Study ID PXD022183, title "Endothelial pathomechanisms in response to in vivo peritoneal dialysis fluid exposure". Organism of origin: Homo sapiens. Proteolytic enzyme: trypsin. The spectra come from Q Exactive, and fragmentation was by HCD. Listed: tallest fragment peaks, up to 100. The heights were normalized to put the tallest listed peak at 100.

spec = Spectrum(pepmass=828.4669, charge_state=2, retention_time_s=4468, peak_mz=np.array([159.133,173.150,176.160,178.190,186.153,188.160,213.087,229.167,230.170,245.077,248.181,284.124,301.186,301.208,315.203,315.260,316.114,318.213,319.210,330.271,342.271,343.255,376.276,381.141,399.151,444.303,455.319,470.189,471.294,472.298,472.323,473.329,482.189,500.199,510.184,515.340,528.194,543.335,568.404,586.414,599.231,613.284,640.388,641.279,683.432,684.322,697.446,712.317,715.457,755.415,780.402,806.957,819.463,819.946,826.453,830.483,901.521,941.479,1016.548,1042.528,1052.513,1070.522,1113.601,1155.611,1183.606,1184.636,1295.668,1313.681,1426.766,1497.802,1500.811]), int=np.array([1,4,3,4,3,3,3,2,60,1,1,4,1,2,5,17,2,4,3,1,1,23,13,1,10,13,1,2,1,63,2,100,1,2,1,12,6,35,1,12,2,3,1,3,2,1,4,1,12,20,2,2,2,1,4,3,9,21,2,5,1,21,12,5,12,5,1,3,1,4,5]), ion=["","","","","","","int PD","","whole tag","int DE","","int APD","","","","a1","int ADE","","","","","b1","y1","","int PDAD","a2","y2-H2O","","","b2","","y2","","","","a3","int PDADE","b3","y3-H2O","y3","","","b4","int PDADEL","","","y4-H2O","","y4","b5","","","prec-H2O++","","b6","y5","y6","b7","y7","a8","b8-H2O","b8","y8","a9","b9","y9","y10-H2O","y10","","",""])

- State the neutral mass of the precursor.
  1654.919 Da, obtained as 2 × (m/z − 1.00728).

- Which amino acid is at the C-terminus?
  Lysine, symbol K.

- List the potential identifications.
  [TMT6plex]-LEAPDADELPK[TMT6plex] (0.99)

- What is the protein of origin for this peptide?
  Aconitate hydratase, mitochondrial (ACO2, Q99798), residues 524 to 534.

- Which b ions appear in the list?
  b1, b2, b3, b4, b5, b6, b7, b8 and b9.

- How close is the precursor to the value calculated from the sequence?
  The deviation from the calculated m/z of 828.4665 is +0.5 ppm.